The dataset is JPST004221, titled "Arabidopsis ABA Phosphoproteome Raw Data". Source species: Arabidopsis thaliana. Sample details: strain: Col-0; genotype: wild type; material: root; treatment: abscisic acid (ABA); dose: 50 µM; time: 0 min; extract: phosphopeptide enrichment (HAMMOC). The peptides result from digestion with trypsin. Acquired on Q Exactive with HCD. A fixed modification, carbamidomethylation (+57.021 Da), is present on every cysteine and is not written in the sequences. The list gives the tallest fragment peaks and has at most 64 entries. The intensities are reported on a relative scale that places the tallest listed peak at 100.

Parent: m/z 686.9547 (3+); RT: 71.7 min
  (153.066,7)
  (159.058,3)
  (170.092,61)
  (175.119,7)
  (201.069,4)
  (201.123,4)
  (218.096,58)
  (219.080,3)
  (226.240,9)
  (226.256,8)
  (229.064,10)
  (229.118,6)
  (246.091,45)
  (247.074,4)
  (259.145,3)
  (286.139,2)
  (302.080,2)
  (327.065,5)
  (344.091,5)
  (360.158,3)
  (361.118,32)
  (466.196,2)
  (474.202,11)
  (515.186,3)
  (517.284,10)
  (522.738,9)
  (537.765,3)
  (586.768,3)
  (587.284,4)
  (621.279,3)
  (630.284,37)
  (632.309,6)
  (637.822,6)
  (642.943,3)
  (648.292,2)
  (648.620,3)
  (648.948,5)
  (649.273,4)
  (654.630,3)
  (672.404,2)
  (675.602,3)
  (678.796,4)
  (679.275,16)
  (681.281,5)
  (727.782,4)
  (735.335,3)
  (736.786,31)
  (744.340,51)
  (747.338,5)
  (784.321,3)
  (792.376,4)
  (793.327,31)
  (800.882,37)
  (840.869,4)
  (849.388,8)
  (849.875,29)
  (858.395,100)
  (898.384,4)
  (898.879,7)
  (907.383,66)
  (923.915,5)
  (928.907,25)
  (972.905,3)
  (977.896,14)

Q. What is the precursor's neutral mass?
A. With 1.00728 as the proton mass, (m/z − 1.00728) × 3 = 2057.842 Da.

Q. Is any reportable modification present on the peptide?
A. Yes, phosphorylation on S10.

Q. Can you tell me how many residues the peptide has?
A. Length: 17 residues.

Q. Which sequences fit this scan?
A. NMDLLDSQLS[Phospho]DDDGRER
Confidence: secure

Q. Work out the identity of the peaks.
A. 175.12 = y1 | 517.28 = y4 | 259.15 = y4^2+ | 632.31 = y5 | 747.34 = y6 | 515.19 = y8^2+ | 679.28 = y11^2+ | 736.79 = y12^2+ | 793.33 = y13^2+ | 849.88 = y14^2+ | 907.38 = y15^2+ | 972.91 = y16^2+ | 246.09 = b2 | 361.12 = b3 | 474.20 = b4 | 587.28 = b5 | 466.20 = y8-H3PO4^2+ | 522.74 = y9-H3PO4^2+ | 586.77 = y10-H3PO4^2+ | 630.28 = y11-H3PO4^2+ | 727.78 = y12-H2O^2+ | 744.34 = y13-H3PO4^2+ | 784.32 = y13-H2O^2+ | 800.88 = y14-H3PO4^2+ | 840.87 = y14-H2O^2+ | 858.40 = y15-H3PO4^2+ | 898.38 = y15-H2O^2+ | 923.92 = y16-H3PO4^2+ | 229.06 = b2-NH3 | 344.09 = b3-NH3 | 218.10 = a2 | 681.28 = prec-NH3^3+ | 201.12 = internal-DL-CO | 219.08 = internal-MD-CO | 229.12 = internal-DL | 247.07 = internal-MD | 360.16 = internal-MDL | 898.88 = y15-H2O^2+ M+1

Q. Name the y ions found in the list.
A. y1, y4, y5, y6, y8, y11, y12, y13, y14, y15 and y16.